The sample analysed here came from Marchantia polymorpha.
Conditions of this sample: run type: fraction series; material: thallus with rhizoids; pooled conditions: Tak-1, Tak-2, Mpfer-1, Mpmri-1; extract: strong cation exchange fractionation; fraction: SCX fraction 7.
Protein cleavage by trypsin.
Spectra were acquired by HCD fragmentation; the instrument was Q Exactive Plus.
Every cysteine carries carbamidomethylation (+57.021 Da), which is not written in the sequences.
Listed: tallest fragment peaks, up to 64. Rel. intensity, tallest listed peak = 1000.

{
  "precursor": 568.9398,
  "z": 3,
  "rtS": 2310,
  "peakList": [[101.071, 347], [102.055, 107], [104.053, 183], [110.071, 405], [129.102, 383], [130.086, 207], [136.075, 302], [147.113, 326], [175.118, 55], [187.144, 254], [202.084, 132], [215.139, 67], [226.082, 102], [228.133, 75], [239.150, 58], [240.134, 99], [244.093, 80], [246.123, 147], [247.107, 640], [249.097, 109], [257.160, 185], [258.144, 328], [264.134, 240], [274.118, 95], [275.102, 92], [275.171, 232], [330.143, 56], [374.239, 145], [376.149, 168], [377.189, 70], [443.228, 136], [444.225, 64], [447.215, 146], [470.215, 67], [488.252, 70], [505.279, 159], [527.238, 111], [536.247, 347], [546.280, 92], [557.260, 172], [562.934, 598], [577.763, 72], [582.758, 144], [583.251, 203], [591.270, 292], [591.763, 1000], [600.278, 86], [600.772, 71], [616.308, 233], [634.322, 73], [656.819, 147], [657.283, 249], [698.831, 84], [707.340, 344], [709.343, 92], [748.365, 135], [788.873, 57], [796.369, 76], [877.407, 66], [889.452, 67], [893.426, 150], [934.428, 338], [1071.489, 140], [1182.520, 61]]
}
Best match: QYTIQHGENEMVQK [0.99]
PTMs: none; Calculated monoisotopic mass: 1703.7937 Da; Error: +2.3 ppm; Matched intensity: 76%; Bonds covered: 13 of 13; Measured neutral mass: 1703.798 Da; Residues the ladder does not order: none
Fragment matches: 591.76 -> b10-18(2+), 562.93 -> precursor-18(3+), 110.07 -> imm H, 129.10 -> y1-18, 536.25 -> b9(2+), 101.07 -> a1, 707.34 -> y12(2+), 934.43 -> y8, 258.14 -> y2-17, 147.11 -> y1, 136.08 -> imm Y, 591.27 -> y10-18(2+), 187.14 -> int. TI-28, 657.28 -> b11-18(2+), 264.13 -> a2, 616.31 -> b5-18, 275.17 -> y2, 130.09 -> y1-17, 257.16 -> y2-18, 104.05 -> imm M, 376.15 -> b3-17, 505.28 -> y4, 656.82 -> y11(2+), 374.24 -> y3, 1071.49 -> b9, 748.37 -> y6, 527.24 -> b9-18(2+), 102.06 -> imm E, 274.12 -> b2-18, 275.10 -> b2-17, 600.28 -> y10(2+), 698.83 -> y12-17(2+), 228.13 -> int. VQ, 634.32 -> b5, 600.77 -> b10(2+), 488.25 -> b4-18, 377.19 -> b6-18(2+), 215.14 -> int. TI, 470.22 -> b8-18(2+), 877.41 -> y7, 1182.52 -> b10-18, 788.87 -> y13(2+)
Likely interfering peptide: ENPSYWQGR [z=2] - 175.12 -> y1, 244.09 -> b2, 546.28 -> y4, 709.34 -> y5, 796.37 -> y6, 893.43 -> y7